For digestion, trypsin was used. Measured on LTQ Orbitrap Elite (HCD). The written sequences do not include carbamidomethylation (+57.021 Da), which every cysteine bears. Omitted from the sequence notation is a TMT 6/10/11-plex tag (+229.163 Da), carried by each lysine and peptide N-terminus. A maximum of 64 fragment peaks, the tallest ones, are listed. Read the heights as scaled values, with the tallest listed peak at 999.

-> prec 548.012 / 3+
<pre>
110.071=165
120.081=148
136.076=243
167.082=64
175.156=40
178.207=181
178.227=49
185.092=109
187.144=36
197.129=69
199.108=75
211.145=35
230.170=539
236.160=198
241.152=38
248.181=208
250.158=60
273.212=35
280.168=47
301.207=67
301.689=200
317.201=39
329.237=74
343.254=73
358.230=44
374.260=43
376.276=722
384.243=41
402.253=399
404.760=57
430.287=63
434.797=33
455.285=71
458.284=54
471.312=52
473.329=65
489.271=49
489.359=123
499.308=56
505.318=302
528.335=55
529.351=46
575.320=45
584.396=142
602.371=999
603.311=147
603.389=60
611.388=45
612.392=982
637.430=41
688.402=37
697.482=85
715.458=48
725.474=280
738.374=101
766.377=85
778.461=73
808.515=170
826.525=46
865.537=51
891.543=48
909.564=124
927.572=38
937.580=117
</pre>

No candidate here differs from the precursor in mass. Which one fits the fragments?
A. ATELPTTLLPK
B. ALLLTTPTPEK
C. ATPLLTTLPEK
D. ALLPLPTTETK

C
Matched b and y ions stand at 4 for A, 5 for B, 13 for C and 2 for D.

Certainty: 99%
Identified fragments: y1 376.276 | y2 505.318 | y3 602.371 | y3^2 301.689 | y4 715.458 | y4^2 358.230 | b1 301.207 | b2 402.253 | b3 499.308 | b4 612.392 | b5 725.474 | b6 826.525 | b7 927.572 | b2-18 384.243 | b6-18 808.515 | b7-18 909.564 | a1 273.212 | a2 374.260 | a3 471.312 | a4 584.396 | a5 697.482 | internal-TP 199.108 | internal-PL 211.145 | intact tag 230.170